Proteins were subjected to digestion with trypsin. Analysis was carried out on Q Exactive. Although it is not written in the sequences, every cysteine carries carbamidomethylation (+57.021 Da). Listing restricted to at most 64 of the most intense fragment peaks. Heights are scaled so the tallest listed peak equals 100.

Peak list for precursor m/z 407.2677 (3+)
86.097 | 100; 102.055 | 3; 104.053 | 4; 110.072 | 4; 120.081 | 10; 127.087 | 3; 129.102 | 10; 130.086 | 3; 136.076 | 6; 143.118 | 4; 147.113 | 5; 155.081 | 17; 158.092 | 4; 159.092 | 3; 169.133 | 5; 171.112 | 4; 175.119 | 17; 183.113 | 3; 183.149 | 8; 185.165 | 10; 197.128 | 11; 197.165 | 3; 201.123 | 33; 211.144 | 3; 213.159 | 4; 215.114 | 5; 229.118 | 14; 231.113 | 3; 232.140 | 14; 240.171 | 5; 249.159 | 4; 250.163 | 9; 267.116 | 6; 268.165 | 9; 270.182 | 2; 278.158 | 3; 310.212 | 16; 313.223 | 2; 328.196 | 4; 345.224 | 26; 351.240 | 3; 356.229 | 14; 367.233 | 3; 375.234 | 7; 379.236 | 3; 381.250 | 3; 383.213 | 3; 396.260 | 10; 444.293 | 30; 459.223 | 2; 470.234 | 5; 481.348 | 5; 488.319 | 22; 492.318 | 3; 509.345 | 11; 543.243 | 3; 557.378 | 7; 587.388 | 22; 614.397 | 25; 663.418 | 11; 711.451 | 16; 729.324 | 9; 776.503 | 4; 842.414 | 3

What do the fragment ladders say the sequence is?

The precursor's neutral mass is 1218.781 Da, given m/z 407.2677 and charge 3+.

In the y series, reading runs from the C-terminus and begins at water plus a proton (19.018):
y1 175.119: +156.101 = R
y2 232.140: +57.021 = G
y3 345.224: +113.084 = L/I
y4 444.293: +99.069 = V
y5 557.378: +113.085 = L/I
y6 614.397: +57.019 = G
y7 711.451: +97.054 = P
Last y ion to whole peptide (MH+): 508.34 = a gap of unknown composition

The b series is read from the N-terminus and starts from a proton (1.007):
b? 396.260: +395.253 = a gap of unknown composition
b? 509.345: +113.085 = L/I
b? 663.418: +154.073 = a gap consistent with G + P
b? 776.503: +113.085 = L/I

Sequence with mass gaps: {395.253}LPGLVLGR. I and L are not distinguished.

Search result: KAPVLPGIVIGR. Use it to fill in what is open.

KAPV weighs 395.253, for the gap of 395.253.
Its calculated mass is 1218.781 Da, and the precursor gives 1218.781.

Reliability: 0.99
Peak identities:
mz,ion
86.10,imm L/I
127.09,internal PG-CO
155.08,internal PG
158.09,y1-NH3
169.13,internal PV-CO
175.12,y1
183.11,b2-NH3
183.15,internal LP-CO
185.17,internal VL-CO
197.13,internal PV
211.14,internal LP
213.16,internal VL
215.11,y2-NH3
232.14,y2
268.17,internal APV
270.18,internal GIV
310.21,internal PVL
328.20,y3-NH3
345.22,y3
356.23,y7(2+)
367.23,internal VLPG
379.24,b4-NH3
396.26,b4
444.29,y4
481.35,a5
492.32,b5-NH3
509.35,b5
557.38,y5
614.40,y6
663.42,b7
711.45,y7
776.50,b8
Probable second peptide in the scan: LGIPLWCHAR, 3+, precursor 408.22. Ions: b2 171.11, b4 381.25, y3 383.21, y4 543.24, y5 729.32, y6 842.41